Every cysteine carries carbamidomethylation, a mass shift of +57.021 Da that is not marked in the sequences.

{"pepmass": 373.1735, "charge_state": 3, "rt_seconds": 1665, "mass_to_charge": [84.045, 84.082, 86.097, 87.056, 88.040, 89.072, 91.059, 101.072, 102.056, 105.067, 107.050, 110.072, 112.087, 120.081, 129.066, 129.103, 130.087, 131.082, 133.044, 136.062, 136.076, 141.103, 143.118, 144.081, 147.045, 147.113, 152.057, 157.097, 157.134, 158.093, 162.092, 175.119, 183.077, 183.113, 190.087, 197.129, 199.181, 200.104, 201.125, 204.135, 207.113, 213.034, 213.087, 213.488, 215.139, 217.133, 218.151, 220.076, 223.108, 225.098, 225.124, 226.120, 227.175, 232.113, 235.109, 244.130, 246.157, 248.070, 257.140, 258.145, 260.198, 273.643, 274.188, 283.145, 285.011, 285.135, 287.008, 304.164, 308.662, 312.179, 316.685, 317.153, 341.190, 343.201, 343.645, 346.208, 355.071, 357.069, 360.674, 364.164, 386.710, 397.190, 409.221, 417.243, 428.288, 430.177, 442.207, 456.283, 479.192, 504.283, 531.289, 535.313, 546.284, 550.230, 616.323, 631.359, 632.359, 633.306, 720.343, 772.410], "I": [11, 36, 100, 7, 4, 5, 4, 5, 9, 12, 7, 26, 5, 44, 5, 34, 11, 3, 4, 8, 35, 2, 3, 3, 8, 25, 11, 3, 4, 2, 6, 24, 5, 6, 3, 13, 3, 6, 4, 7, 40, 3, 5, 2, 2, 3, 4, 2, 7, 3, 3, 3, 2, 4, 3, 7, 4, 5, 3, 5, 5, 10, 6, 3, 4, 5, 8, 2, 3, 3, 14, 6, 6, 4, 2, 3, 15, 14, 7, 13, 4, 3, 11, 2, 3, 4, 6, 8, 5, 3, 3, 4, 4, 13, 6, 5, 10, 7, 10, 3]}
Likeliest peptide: SFYSSHYAR 0.99
Formula: C51H68N14O15 | Calculated monoisotopic mass: 1116.4989 Da | Precursor mass error: -0.2 ppm | Backbone bonds with an ion: 7 of 8 | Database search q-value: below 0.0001 | Protein: Periphilin-1 (PPHLN1, Q8NEY8) | Organism: Homo sapiens | Observed mass: 1116.499 Da
Peak labels:
* 110.072 = immonium H
* 112.087 = immonium R-NH3
* 120.081 = immonium F
* 136.076 = immonium Y
* 158.093 = y1-NH3
* 175.119 = y1
* 207.113 = a2
* 235.109 = b2
* 246.157 = y2
* 273.643 = y4++
* 317.153 = y5++
* 360.674 = y6++
* 409.221 = y3
* 442.207 = y7++
* 546.284 = y4
* 633.306 = y5
* 720.343 = y6

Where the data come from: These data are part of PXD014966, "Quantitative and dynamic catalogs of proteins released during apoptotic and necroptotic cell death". The sample derives from Homo sapiens. Conditions of this sample: time: 7 h; method: label-free. Cleaved with trypsin. Note that fragmentation was by HCD.